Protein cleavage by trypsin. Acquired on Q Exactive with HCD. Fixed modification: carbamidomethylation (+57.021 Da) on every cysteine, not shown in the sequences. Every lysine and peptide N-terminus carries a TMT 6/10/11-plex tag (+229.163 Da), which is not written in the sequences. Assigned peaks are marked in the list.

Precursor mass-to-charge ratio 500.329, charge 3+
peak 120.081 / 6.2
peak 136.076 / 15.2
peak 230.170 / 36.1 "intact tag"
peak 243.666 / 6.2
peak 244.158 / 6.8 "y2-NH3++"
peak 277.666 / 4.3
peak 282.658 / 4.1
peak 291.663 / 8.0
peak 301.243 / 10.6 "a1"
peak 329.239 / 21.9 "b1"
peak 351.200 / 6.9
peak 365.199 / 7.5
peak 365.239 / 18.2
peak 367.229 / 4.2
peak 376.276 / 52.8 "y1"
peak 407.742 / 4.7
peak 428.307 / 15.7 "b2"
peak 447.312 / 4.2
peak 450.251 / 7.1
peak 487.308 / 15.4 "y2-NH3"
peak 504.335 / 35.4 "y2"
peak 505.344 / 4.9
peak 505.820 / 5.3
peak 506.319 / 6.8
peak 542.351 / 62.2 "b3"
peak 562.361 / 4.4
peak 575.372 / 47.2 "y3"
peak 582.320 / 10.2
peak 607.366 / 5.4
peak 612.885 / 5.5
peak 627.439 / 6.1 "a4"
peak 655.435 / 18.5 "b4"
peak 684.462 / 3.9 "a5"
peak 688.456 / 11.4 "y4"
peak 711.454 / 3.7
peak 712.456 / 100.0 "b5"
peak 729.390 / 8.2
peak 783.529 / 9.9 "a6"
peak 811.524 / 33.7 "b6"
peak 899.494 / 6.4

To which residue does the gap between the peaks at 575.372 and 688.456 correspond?
The gap comes to 113.084. The residue that fits is leucine or isoleucine (L/I), residue mass 113.084.

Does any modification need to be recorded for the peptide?
Modifications to report: none.

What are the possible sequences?
VVNLGVLAQK (confidence 99%)